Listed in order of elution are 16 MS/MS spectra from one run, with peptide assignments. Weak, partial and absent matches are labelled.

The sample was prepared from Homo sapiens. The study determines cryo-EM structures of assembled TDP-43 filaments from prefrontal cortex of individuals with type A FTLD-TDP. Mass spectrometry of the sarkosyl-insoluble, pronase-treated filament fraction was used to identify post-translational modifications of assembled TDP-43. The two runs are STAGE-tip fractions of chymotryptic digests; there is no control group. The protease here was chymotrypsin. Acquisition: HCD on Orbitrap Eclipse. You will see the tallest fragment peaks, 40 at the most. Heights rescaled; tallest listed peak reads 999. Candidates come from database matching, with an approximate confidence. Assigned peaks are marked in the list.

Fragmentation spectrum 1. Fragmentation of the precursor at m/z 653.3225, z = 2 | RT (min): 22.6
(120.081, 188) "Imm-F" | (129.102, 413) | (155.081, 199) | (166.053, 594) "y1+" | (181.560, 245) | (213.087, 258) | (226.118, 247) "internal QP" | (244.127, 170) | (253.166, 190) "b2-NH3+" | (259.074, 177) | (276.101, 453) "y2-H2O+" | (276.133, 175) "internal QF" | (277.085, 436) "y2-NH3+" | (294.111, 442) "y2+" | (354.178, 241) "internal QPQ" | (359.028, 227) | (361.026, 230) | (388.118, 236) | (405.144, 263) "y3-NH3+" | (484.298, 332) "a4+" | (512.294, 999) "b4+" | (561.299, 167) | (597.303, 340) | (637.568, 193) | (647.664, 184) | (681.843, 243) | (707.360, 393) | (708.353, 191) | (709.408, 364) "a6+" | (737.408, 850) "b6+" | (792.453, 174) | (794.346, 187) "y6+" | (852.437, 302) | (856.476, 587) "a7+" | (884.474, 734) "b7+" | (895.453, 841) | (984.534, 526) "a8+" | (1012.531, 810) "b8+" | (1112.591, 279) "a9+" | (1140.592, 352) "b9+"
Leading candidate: LRNQPQFQQM[+15.9949] [0.99]
Monoisotopic mass: 1304.6296 Da
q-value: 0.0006
Source protein: UV excision repair protein RAD23 homolog B (RAD23B, P54727)
Order taken from the database: L1-Q4, P5-Q6

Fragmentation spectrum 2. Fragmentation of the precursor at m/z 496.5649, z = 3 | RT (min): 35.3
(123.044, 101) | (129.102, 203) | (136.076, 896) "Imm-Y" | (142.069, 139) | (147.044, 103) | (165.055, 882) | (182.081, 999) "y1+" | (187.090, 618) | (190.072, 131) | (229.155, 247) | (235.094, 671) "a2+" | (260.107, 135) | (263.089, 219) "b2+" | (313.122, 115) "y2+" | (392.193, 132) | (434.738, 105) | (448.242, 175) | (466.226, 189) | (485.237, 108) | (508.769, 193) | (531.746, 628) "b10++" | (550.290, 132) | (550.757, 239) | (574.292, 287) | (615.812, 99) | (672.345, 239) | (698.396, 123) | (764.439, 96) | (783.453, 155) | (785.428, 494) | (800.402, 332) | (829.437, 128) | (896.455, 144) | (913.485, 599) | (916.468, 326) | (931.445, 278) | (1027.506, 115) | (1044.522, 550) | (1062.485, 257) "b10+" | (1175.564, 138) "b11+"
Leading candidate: MMQSGRKGADIMY [0.90]
Monoisotopic mass: 1486.6731 Da
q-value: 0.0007
Order taken from the database: Q3-D10

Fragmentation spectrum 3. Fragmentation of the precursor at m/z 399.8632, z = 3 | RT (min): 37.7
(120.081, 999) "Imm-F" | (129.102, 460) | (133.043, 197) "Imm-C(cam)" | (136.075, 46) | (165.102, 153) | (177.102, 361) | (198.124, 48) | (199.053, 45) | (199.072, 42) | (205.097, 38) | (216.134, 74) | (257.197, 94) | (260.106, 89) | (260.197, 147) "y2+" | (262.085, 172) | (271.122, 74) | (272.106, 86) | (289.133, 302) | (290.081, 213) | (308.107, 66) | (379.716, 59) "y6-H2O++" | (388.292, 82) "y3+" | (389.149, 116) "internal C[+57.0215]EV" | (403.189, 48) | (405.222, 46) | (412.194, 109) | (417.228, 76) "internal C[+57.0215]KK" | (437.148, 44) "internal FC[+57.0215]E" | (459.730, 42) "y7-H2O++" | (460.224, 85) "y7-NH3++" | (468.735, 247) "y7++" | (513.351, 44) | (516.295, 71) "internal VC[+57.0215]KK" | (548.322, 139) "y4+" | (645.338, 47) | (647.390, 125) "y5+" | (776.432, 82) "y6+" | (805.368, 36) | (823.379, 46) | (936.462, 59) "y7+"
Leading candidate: GGFC[+57.0215]EVC[+57.0215]KKL [0.99]
Monoisotopic mass: 1196.5682 Da
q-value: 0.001
Source protein: Prosaposin (PSAP, P07602)
Order taken from the database: G1-F3, K9-L10

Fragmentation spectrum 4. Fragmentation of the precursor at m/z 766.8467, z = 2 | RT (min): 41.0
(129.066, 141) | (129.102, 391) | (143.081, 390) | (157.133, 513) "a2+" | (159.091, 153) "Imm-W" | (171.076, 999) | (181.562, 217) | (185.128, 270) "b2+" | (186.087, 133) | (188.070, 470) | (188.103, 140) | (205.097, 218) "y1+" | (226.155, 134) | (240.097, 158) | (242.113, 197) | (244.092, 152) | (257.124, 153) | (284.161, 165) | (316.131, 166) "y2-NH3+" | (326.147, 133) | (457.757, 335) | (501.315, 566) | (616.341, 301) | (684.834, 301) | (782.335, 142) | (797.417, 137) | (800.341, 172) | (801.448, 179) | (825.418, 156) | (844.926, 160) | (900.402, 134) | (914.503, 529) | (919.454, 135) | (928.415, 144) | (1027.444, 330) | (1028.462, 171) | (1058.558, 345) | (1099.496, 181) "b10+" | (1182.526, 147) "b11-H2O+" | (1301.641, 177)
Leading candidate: AIESPNKEDDTQW [0.80]; none of these [0.20]

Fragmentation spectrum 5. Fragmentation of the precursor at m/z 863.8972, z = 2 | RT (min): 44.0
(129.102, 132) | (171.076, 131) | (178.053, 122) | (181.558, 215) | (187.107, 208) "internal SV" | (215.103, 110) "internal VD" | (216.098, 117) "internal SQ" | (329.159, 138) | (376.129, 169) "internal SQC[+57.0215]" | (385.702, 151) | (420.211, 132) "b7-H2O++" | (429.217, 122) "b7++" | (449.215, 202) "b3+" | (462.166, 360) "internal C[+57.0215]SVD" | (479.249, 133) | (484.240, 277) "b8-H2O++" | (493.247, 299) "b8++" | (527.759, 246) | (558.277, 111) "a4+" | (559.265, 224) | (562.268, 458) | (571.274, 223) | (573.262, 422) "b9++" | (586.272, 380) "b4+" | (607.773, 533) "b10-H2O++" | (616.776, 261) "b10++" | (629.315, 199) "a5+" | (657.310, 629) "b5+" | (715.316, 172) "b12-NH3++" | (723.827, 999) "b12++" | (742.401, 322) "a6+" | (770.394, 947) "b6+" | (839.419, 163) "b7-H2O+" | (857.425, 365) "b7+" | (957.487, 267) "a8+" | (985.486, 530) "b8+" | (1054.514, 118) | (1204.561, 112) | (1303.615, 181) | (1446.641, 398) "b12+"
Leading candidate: RYEHALSQC[+57.0215]SVDVY [0.99]
Monoisotopic mass: 1725.7781 Da
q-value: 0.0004
Source protein: Dynactin subunit 1 (DCTN1, Q14203)
Order taken from the database: R1-E3, V11-D12, V13-Y14

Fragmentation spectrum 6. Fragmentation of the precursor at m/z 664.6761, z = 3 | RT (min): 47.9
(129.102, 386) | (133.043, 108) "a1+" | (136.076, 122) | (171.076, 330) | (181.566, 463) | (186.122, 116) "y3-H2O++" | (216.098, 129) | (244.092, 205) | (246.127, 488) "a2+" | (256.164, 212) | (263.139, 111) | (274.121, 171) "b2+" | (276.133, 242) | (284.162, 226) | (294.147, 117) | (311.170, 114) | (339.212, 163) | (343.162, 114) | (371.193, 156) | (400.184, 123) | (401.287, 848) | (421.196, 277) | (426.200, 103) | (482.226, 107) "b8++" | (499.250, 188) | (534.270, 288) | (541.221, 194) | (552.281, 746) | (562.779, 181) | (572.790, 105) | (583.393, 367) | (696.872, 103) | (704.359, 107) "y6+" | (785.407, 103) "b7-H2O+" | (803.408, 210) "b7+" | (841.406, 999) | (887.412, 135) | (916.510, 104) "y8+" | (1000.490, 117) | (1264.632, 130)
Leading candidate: C[+57.0215]LSADKKC[+57.0215]IIVEEGKEI [0.90]
Monoisotopic mass: 1991.0067 Da
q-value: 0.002
Source protein: Destrin (DSTN, P60981)
Order taken from the database: C1-L2, S3-K7, I10-V11, E12-I17

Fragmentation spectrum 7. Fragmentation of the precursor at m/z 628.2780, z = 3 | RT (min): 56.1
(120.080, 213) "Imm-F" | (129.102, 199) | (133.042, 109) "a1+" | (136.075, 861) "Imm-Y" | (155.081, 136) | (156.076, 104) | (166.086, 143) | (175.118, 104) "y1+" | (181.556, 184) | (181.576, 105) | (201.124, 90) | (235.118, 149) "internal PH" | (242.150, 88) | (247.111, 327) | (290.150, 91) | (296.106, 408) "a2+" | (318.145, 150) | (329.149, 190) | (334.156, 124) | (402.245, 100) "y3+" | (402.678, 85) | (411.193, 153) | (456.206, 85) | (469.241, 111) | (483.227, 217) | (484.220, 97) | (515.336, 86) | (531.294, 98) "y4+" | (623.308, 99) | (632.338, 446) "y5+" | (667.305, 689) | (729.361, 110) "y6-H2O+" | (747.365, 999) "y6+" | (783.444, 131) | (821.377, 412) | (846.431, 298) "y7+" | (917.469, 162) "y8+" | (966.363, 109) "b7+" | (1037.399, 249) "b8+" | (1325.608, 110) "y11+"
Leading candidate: C[+57.0215]YPHFTC[+57.0215]AVDTENIR [0.99]
Monoisotopic mass: 1881.8138 Da
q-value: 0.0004
Order taken from the database: C1-H4, F5-C7, N13-I14

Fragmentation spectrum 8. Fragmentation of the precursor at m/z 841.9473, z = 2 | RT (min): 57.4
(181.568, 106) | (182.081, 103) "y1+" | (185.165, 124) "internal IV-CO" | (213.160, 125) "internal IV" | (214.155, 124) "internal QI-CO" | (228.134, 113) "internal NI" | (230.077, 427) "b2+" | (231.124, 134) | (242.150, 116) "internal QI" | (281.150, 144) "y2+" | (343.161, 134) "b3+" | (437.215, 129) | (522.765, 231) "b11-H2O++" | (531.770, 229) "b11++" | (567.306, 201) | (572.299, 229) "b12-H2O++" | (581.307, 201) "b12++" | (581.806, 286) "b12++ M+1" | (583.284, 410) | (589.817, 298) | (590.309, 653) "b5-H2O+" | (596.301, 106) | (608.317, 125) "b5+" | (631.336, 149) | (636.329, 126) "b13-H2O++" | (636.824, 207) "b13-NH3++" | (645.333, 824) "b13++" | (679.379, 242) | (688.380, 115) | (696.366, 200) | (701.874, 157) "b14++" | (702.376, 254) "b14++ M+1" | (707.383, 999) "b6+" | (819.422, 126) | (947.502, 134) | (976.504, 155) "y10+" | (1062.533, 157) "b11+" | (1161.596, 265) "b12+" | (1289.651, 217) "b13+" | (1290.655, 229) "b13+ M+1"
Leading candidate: DNIKHVPGGGSVQIVY [0.99]
Monoisotopic mass: 1681.8788 Da
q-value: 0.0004
Source protein: Microtubule-associated protein tau (MAPT, P10636)
Order taken from the database: D1-N2, K4-H5, P7-S11

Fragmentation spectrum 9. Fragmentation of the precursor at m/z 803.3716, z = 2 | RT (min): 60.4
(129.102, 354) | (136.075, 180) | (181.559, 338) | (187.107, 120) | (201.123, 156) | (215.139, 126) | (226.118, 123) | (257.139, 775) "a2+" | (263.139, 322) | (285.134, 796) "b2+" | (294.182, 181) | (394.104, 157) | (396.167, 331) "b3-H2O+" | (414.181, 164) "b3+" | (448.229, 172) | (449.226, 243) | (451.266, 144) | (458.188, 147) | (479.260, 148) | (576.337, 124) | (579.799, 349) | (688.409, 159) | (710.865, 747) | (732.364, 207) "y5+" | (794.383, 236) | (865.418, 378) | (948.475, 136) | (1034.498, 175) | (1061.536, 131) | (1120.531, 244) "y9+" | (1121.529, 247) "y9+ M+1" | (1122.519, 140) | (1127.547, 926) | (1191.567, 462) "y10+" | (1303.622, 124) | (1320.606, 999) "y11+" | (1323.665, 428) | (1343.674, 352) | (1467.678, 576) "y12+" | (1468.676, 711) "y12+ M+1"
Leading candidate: HFEASTAEERELW at M+1 [0.90]
Monoisotopic mass: 1603.7267 Da
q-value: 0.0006
Source protein: Arf-GAP with GTPase, ANK repeat and PH domain-containing protein 3 (AGAP3, Q96P47)
Order taken from the database: S5-E8, E9-W13

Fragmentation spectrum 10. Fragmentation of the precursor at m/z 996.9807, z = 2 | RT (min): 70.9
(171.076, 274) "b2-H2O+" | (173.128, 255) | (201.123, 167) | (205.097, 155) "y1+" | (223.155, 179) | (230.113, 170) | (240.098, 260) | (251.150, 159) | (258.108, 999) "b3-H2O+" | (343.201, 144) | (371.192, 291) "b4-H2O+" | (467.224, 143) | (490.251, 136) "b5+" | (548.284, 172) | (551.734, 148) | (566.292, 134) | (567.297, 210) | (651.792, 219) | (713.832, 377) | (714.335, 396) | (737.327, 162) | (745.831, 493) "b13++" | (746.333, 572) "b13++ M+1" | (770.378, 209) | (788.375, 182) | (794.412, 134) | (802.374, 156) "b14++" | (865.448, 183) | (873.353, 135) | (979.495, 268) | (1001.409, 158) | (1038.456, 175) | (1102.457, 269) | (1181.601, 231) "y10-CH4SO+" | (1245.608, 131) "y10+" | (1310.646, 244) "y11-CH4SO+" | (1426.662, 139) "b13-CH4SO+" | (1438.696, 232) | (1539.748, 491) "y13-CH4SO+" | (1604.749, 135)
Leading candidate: STSITQETM[+15.9949]SRHDIIAW at M+1 [0.90]
Monoisotopic mass: 1990.9418 Da
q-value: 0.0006
Source protein: Microtubule-associated protein RP/EB family member 2 (MAPRE2, Q15555)
Order taken from the database: S1-T5, Q6-E7, T8-D13, I15-A16

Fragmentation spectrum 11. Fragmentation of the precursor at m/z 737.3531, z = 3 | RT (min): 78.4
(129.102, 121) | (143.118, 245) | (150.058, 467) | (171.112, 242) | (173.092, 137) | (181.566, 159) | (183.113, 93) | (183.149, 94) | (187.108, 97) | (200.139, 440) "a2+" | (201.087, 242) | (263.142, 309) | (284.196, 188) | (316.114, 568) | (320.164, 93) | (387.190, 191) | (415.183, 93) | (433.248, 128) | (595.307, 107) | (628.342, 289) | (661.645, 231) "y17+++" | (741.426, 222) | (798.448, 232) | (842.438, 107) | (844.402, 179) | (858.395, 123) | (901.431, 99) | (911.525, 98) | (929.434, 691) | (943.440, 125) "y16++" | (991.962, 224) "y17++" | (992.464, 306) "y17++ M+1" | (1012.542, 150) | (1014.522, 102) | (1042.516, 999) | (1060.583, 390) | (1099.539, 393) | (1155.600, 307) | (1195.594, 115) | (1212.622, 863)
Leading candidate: NLPPLTADFAEDKDVC[+57.0215]KNY [0.60]; VAEC[+57.0215]NAVRQALQDLLSEYM [0.15]; none of these [0.25]
More than one peptide fits the precursor and some of the fragments.

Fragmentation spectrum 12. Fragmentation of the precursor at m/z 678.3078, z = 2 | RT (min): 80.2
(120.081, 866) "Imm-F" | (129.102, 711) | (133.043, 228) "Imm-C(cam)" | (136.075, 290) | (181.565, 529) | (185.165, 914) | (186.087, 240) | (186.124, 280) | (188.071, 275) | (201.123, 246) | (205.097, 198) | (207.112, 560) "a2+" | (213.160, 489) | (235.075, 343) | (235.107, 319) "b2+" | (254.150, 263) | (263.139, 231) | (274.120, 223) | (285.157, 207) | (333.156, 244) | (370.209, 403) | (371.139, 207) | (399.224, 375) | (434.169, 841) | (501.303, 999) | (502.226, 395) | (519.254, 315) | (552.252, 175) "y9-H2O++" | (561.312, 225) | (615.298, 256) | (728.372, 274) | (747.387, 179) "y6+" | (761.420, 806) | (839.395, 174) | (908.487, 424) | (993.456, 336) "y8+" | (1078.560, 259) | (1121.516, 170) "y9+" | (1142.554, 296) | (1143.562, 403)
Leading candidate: SFQDMADRC[+57.0215]LL [0.85]; none of these [0.15]
Monoisotopic mass: 1354.6010 Da
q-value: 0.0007
Source protein: Exocyst complex component 4 (EXOC4, Q96A65)
Order taken from the database: S1-F2, D4-M5, A6-L11

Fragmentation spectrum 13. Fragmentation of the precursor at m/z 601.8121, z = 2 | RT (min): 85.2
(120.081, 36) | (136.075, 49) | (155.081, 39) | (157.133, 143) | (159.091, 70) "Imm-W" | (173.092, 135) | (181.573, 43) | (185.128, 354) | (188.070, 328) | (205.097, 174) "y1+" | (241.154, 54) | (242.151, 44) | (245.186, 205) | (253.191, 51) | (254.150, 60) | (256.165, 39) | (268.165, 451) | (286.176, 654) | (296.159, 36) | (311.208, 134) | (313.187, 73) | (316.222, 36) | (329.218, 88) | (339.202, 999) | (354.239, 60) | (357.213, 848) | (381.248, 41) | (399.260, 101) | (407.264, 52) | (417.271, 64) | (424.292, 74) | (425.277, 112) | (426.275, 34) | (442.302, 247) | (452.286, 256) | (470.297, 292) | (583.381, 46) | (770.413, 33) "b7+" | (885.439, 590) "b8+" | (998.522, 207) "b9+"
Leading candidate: SNIREIGDLW [0.65]; none of these [0.35]

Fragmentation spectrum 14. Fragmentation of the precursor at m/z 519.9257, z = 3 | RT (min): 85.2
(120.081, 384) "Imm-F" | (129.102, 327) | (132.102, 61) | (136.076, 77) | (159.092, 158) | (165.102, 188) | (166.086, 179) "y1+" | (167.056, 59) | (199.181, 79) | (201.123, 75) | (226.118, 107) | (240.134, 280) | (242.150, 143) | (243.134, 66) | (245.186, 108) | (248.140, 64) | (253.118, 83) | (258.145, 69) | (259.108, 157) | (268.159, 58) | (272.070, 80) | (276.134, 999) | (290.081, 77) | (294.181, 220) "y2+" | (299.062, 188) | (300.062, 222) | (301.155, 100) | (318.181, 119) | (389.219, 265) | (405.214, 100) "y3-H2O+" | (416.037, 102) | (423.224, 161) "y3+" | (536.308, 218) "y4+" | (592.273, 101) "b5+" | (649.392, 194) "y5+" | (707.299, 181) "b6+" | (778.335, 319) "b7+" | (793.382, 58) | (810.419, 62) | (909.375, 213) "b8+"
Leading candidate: KSFNDDAMLIEKF [0.99]
Monoisotopic mass: 1556.7545 Da
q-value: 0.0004
Source protein: Methylcrotonoyl-CoA carboxylase subunit alpha, mitochondrial (MCCC1, Q96RQ3)
Order taken from the database: K1-D5

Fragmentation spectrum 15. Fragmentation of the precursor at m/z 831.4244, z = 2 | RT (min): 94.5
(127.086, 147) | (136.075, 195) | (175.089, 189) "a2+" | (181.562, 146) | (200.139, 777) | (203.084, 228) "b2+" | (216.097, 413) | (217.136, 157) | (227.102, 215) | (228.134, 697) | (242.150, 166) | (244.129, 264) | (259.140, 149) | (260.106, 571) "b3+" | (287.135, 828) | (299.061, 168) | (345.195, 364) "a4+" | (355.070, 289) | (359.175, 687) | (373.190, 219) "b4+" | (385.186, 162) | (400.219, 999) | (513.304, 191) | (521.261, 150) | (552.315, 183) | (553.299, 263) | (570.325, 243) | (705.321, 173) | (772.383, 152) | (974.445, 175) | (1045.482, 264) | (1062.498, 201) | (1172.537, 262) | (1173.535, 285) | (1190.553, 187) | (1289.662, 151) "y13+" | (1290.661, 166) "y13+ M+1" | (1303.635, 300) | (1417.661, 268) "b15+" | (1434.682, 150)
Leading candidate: AMGIAGTDVAKEASDII [0.80]; none of these [0.20]

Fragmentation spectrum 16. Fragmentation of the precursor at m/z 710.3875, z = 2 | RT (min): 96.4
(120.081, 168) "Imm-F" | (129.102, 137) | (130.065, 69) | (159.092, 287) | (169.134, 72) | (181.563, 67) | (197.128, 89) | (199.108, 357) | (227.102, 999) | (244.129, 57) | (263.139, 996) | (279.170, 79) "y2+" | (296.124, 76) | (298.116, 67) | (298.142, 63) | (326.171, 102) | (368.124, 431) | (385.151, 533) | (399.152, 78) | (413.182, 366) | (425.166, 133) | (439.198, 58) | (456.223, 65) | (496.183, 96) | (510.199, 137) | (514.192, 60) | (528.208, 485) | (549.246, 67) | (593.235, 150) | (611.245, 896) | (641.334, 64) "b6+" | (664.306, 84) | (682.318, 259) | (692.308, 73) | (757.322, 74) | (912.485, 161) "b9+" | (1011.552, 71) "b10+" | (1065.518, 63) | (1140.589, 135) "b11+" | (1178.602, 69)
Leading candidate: QRLGADVTAVEFL at M+1 [0.60]; none of these [0.40]